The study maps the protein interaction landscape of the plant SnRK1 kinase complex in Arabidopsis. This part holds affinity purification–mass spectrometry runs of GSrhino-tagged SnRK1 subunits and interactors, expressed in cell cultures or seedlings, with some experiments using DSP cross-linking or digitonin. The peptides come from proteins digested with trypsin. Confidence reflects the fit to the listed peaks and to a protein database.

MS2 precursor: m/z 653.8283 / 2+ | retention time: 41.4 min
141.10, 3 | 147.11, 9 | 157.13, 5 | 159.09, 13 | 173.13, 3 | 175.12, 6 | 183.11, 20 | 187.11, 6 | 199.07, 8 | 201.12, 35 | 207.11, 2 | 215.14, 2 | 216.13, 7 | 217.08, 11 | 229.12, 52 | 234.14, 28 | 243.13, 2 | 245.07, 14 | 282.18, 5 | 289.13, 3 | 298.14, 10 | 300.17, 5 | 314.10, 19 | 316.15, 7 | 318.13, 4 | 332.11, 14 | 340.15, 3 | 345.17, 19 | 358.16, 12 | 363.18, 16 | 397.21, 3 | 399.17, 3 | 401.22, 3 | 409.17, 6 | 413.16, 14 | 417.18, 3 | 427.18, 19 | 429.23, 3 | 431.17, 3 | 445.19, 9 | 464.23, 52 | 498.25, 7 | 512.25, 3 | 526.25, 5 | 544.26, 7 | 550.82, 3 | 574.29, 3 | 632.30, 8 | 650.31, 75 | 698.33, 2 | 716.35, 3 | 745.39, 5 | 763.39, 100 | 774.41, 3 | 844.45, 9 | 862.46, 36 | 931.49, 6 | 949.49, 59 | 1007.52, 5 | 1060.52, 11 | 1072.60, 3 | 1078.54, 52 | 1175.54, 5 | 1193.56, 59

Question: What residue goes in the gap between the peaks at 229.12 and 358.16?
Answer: For a gap of 129.04, the match is glutamate (E), with residue mass 129.04.

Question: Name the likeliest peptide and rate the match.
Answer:
#1 LDESVLWTESK | almost certain

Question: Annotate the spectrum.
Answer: [(763.39, "y6+"), (650.31, "y5+"), (949.49, "y8+"), (1193.56, "y10+"), (464.23, "y4+"), (1078.54, "y9+"), (229.12, "b2+"), (862.46, "y7+"), (201.12, "a2+"), (234.14, "y2+"), (314.10, "internal DES-H2O"), (345.17, "y3-H2O+"), (427.18, "b4-H2O+"), (363.18, "y3+"), (332.11, "internal DES"), (245.07, "internal DE"), (159.09, "imm W"), (358.16, "b3+"), (1060.52, "y9-H2O+"), (217.08, "internal ES"), (298.14, "internal ESV-H2O"), (844.45, "y7-H2O+"), (445.19, "b4+"), (147.11, "y1+"), (632.30, "y5-H2O+"), (199.07, "internal ES-H2O"), (316.15, "internal ESV"), (544.26, "b5+"), (216.13, "y2-H2O+"), (187.11, "internal SV"), (931.49, "y8-H2O+"), (745.39, "y6-H2O+"), (1175.54, "y10-H2O+"), (300.17, "internal LW"), (526.25, "b5-H2O+"), (318.13, "internal TES"), (431.17, "internal DESV"), (401.22, "internal LWT"), (417.18, "internal WTE"), (429.23, "internal ESVL"), (340.15, "b3-H2O+")]

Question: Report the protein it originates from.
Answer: Ricin B-like lectin EULS3 (EULS3, Q945P1), residues 252 to 262; the same sequence is also encoded elsewhere (other genes: 2).

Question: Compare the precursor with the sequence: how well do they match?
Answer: The error is -2.4 ppm, given a calculated m/z of 653.8299.

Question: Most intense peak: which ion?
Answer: The m/z 763.39 peak is y6+, meaning the last 6 residues (LWTESK), charge 1+.